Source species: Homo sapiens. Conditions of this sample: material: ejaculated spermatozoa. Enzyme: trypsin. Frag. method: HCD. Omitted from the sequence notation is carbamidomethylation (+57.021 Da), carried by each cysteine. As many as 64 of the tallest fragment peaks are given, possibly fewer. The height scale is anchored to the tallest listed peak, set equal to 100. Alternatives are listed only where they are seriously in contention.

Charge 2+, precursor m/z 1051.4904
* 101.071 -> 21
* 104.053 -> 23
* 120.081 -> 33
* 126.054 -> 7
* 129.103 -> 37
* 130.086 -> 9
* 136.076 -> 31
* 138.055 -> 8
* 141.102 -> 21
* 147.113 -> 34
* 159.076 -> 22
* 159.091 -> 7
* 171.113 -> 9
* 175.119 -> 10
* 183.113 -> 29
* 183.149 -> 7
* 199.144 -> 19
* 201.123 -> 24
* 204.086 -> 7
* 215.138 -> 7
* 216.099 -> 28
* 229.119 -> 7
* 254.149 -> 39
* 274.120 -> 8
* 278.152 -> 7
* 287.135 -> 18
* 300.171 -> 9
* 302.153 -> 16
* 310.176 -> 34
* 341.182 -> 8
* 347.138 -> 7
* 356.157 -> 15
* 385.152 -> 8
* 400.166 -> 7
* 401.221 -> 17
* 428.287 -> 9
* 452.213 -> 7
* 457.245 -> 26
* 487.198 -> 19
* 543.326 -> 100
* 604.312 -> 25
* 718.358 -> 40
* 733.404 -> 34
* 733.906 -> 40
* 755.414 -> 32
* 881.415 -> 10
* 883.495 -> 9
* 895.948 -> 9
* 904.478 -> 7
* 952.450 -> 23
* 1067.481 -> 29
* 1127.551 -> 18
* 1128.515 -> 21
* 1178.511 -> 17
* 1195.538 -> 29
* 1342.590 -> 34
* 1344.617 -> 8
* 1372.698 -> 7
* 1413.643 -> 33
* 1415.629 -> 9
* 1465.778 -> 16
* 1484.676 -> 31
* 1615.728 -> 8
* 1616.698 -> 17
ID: LSASQMAAFQDAYNFFYK
Reliability: 99%
Molecular formula: C98H136N22O28S | Calculated monoisotopic mass: 2100.9615 Da | Matched intensity: 56% | Source protein: EF-hand calcium-binding domain-containing protein 3 (EFCAB3, Q8N7B9) | Species: Homo sapiens | Neutral mass: 2100.966 Da | Residues whose order the peaks leave open: L1-S2, A3-Q5
Annotation: 101.071 -> immonium Q, 104.053 -> immonium M, 120.081 -> immonium F, 129.103 -> y1-H2O, 130.086 -> y1-NH3, 136.076 -> immonium Y, 147.113 -> y1, 159.076 -> int SA, 183.113 -> b2-H2O, 201.123 -> b2, 216.099 -> int SQ, 254.149 -> b3-H2O, 274.120 -> int MAA, 287.135 -> int ASQ, 310.176 -> y2, 341.182 -> b4-H2O, 347.138 -> int SQM, 457.245 -> y3, 604.312 -> y4, 718.358 -> y5, 881.415 -> y6, 952.450 -> y7, 1067.481 -> y8, 1178.511 -> y9-NH3, 1195.538 -> y9, 1342.590 -> y10, 1413.643 -> y11, 1484.676 -> y12, 1615.728 -> y13